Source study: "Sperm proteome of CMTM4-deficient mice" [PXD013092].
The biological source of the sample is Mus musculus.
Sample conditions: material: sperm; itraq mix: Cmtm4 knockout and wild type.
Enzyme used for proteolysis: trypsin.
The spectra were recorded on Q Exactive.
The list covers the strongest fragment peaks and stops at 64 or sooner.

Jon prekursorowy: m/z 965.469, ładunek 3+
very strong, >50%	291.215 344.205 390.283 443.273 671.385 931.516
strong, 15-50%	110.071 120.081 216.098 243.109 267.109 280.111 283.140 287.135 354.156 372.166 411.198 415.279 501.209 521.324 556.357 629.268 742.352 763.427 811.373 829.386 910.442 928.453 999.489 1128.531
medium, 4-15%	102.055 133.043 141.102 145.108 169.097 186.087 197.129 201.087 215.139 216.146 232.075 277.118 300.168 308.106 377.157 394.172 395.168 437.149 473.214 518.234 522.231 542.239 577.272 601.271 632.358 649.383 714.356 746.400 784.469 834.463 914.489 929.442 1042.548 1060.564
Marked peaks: 291.215: y1, 931.516: y7, 390.283: y2, 372.166: b3, 629.268: b5, 521.324: y3, 742.352: b6, 501.209: b4, 811.373: b7-H2O, 1128.531: b10, 910.442: b8-H2O, 411.198: int PANQ, 999.489: b9, 763.427: y5, 280.111: int C[Carbamidomethyl]F-CO, 110.071: immonium H, 829.386: b7, 120.081: immonium F, 283.140: int PAN, 267.109: int HE, 216.098: int TN, 287.135: int TNA, 928.453: b8, 354.156: b3-H2O, 243.109: int NQ, 201.087: int AE, 542.239: int PANQM, 632.358: y4-NH3, 395.168: int HEQ, 834.463: y6, 169.097: int PA, 649.383: y4, 133.043: immonium C(cam), 714.356: a6, 308.106: int C[Carbamidomethyl]F, 197.129: int IT-H2O, 141.102: int PA-CO, 186.087: int NA, 437.149: int C[Carbamidomethyl]FE, 914.489: y7-NH3, 215.139: int IT, 377.157: int HEQ-H2O, 145.108: intact tag, 473.214: a4, 277.118: int FE, 232.075: int AC[Carbamidomethyl], 1060.564: y8, 1042.548: y8-H2O, 601.271: a5, 746.400: y5-NH3, 102.055: immonium E
Leading candidate: AYHEQLSVAEITNAC[Carbamidomethyl]FEPANQMVK[iTRAQ4plex] (confidence 0.99)
Modifications: carbamidomethylation on C15 and an iTRAQ 4-plex tag on K24
Molecular formula: C123[13C]3H196N33[15N]O40S2
Explained intensity: 74%
Precursor neutral mass: 2893.385 Da